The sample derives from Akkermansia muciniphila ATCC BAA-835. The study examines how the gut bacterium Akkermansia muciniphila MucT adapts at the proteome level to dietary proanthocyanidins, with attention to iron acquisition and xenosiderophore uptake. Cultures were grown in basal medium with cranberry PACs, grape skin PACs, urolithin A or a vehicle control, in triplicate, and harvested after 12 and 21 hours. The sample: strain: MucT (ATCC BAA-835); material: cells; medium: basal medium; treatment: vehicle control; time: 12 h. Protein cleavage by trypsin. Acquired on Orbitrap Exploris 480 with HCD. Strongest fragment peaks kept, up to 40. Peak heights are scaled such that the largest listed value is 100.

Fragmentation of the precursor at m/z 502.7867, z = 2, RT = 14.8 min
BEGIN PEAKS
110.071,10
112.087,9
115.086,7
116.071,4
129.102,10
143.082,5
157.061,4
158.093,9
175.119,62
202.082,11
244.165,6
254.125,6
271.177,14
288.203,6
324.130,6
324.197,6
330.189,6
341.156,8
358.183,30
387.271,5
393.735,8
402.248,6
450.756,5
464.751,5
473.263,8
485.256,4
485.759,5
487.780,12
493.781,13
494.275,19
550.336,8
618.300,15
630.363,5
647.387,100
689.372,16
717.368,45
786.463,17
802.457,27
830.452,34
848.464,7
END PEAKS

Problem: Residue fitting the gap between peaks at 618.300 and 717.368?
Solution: The observed gap, 99.068, agrees with the residue mass of valine (V), 99.068.

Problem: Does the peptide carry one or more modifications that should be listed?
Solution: Negative.

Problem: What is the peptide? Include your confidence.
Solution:
* SNRPYVIR (0.99)

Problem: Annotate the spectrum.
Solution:
  112.087 imm(R-NH3)
  158.093 y1-NH3
  175.119 y1
  202.082 b2
  271.177 y2-NH3
  288.203 y2
  324.197 y5++
  330.189 a3
  341.156 b3-NH3
  358.183 b3
  387.271 y3
  393.735 y6-NH3++
  402.248 y6++
  450.756 y7-NH3++
  493.781 p-H2O++
  494.275 p-NH3++
  550.336 y4
  618.300 b5
  630.363 y5-NH3
  647.387 y5
  689.372 a6
  717.368 b6
  786.463 y6-NH3
  802.457 a7
  830.452 b7